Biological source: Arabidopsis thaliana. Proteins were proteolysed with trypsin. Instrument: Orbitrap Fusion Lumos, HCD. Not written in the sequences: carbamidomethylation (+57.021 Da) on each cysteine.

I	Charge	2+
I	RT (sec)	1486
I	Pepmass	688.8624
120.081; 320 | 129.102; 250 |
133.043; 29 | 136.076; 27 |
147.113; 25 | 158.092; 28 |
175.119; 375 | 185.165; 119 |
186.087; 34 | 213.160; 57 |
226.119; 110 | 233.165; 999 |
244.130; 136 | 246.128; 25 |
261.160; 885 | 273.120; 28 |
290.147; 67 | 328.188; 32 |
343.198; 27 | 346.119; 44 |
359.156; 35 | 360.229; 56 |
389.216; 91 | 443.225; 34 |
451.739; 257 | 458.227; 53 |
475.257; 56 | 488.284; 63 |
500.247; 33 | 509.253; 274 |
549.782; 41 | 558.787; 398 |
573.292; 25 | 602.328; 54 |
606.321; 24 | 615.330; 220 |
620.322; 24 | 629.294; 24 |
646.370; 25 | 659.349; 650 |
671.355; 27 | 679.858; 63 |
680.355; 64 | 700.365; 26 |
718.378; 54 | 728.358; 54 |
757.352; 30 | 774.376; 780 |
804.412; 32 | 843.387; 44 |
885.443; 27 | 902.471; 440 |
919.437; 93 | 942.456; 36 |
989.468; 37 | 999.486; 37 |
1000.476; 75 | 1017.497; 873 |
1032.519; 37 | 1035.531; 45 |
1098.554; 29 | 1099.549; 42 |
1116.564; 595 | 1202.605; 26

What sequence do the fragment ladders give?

Given a precursor m/z of 688.8624 and a charge of 2+, the neutral mass equals 1375.710 Da.

y series | from C-terminus | start H2O + H+ (19.018):
y1 175.119: +156.101 = R
y2 290.147: +115.028 = D
y3 389.216: +99.069 = V
y4 488.284: +99.068 = V
y5 602.328: +114.044 = N
y6 659.349: +57.021 = G
y7 774.376: +115.027 = D
y8 902.471: +128.095 = K
y9 1017.497: +115.026 = D
y10 1116.564: +99.067 = V
MH+ minus the last y ion: 260.15 = a gap consistent with F + L/I

From a start of one proton (1.007), the b ions read from the N-terminal end:
b2 261.160: +260.153 = a gap consistent with F + L/I
b3 360.229: +99.069 = V
b4 475.257: +115.028 = D
b6 718.378: +243.121 = a gap consistent with D + K, or R + S
b 1202.605: +484.227 = an unassigned stretch
From the last b ion up to MH+ less water: 156.10 = R

Combined: (260.153 Da)VDKDGNVVDR. These steps give only the mass of each gap.

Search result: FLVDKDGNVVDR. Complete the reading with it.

FL weighs 260.152, for the gap of 260.153.
The whole peptide comes to 1375.710 Da, against 1375.710 measured.

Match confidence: 0.99
Peak assignments: a_2 233.165 | b_2 261.160 | y_9 1017.497 | y_7 774.376 | y_6 659.349 | y_10 1116.564 | y_8 902.471 | y_10++ 558.787 | y_1 175.119 | F immonium 120.081 | y_9++ 509.253 | y_8++ 451.739 | y_11++ 615.330 | internal DK 244.130 | internal LV-CO 185.165 | y_3 389.216 | y_9-NH3 1000.476 | y_2 290.147 | prec-NH3++ 680.355 | prec-H2O++ 679.858 | y_4 488.284 | internal LV 213.160 | b_3 360.229 | b_4 475.257 | b_6 718.378 | y_5 602.328 | internal VDKD 458.227 | y_10-NH3 1099.549 | y_10-H2O++ 549.782 | y_9-H2O 999.486 | internal DKD 359.156 | y_8-NH3++ 443.225 | y_9-H2O++ 500.247 | internal LVD 328.188 | y_7-NH3 757.352 | y_10-H2O 1098.554 | y_1-NH3 158.092 | y_2-NH3 273.120 | internal VDK 343.198 | y_8-NH3 885.443 | b_11 1202.605 | b_6-H2O 700.365 | y_11-H2O++ 606.321